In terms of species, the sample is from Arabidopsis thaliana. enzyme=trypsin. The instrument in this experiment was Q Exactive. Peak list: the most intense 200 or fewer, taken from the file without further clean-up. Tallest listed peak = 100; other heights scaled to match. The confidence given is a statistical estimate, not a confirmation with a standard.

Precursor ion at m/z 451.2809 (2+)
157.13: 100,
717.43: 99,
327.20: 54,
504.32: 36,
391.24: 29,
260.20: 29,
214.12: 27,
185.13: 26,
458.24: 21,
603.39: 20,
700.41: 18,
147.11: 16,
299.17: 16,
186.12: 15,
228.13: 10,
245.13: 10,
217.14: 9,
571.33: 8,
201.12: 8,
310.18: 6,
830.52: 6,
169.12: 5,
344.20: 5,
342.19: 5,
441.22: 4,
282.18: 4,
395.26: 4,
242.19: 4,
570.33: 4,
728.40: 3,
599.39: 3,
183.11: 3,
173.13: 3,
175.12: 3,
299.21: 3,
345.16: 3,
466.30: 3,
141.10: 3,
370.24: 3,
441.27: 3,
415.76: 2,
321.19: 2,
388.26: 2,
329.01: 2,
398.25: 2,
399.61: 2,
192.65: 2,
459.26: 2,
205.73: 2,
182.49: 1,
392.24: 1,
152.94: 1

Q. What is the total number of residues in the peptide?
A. It has 8 residues.

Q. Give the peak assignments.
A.
157.13	a2
717.43	y6
327.20	int LNV
504.32	y4
391.24	y3
260.20	y2
214.12	int NV
185.13	b2
458.24	int NVLM
603.39	y5
700.41	y6-NH3
147.11	y1
299.17	b3
186.12	int NV-CO
228.13	int LN
245.13	int LM
217.14	int LM-CO
830.52	y7
344.20	int VLM
242.19	y2-H2O
415.76	y7²⁺
392.24	y3+i

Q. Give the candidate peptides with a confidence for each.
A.
#1 ALNVLMLK [99%]

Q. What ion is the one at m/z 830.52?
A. The ion y7 accounts for m/z 830.52: the last 7 residues (LNVLMLK), charge 1+.

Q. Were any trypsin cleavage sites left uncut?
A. No, none.

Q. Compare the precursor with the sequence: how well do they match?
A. The error is +0.7 ppm relative to the theoretical m/z of 451.2806.